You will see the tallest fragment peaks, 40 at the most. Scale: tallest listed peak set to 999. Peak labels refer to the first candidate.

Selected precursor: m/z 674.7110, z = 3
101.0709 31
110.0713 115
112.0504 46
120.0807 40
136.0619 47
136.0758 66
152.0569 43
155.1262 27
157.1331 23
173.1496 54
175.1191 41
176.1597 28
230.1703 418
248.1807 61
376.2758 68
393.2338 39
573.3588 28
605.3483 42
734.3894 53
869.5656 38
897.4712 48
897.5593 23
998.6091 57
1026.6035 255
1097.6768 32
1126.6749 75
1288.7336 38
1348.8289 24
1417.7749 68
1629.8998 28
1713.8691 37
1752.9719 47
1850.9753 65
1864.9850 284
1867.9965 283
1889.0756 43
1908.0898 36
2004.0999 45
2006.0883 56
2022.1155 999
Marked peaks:
605.35 y3
734.39 y4
1629.90 y9
393.23 b1
897.56 b3
1026.60 b4
1288.73 b6
1417.77 b7
1889.08 b9
869.57 a3
998.61 a4
2022.12 parent
120.08 immonium F
136.08 immonium Y
230.17 cleaved tag
Potential peptides:
  (+229.16)-YK(+229.16)FEVYEK(+229.16)ND (confidence 99%)
Elemental formula: C86[13C]12H147N16[15N]3O26
Monoisotopic mass: 2021.1078 Da
Cleavages seen: 6 of 9
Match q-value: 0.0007
From protein: Dihydrofolate reductase (DHFR, P00374)
Position in protein: 178-187
Measured neutral mass: 2021.111 Da
Residues the ladder does not order: K2-F3, V5-Y6, K8-N9

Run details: Organism: Homo sapiens. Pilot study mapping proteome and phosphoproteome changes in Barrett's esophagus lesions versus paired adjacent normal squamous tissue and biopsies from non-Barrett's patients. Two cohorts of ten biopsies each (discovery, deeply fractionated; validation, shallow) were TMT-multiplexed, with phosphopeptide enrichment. Digestion: trypsin. For these measurements the instrument was Q Exactive HF-X. Where isotope peaks gave a fragment's charge, it was converted to its singly charged m/z.